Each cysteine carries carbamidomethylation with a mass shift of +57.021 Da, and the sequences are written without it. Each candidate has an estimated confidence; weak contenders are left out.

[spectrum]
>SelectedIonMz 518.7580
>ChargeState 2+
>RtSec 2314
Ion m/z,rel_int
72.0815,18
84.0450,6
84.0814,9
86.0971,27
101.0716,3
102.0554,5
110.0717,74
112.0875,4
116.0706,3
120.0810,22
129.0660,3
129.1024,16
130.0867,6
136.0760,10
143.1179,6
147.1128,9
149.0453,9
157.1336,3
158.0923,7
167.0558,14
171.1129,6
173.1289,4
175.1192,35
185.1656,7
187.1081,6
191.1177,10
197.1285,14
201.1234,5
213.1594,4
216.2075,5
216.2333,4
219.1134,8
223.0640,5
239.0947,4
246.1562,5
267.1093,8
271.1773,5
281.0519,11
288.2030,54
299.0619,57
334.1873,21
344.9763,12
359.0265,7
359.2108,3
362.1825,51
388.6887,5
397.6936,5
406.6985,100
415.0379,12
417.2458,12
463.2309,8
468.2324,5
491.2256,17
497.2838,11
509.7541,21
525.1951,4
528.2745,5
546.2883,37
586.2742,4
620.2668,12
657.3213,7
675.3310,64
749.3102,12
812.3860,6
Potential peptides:
- [Gln->pyro-Glu]-QIHEEEIR, probability 99%
Error: +2.8 ppm
Matched intensity: 66%
Cleavages seen: 6 of 7
Protein: Keratin, type II cytoskeletal 8 (Krt8, P11679)
Location: 232-239
Species: Mus musculus
Neutral mass: 1035.501 Da
Residues whose order the peaks leave open: Q1-I2
Peaks accounted for: 175.1192 -> y1 | 288.2030 -> y2 | 417.2458 -> y3 | 546.2883 -> y4 | 675.3310 -> y5 | 812.3860 -> y6 | 406.6985 -> y6++ | 362.1825 -> b3 | 491.2256 -> b4 | 620.2668 -> b5 | 749.3102 -> b6 | 158.0923 -> y1-NH3 | 271.1773 -> y2-NH3 | 528.2745 -> y4-H2O | 657.3213 -> y5-H2O | 397.6936 -> y6-H2O++ | 84.0450 -> a1 | 197.1285 -> a2 | 334.1873 -> a3 | 463.2309 -> a4 | 509.7541 -> precursor-H2O++ | 267.1093 -> int HE | 525.1951 -> int HEEE | 86.0971 -> imm L/I | 101.0716 -> imm Q | 102.0554 -> imm E | 110.0717 -> imm H | 112.0875 -> imm R-NH3

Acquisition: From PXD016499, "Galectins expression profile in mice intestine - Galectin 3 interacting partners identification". Biological source: Mus musculus. Recorded for this sample: strain: C57BL/6; material: jejunum enterocytes. The digesting enzyme was trypsin. Spectra were acquired by HCD fragmentation.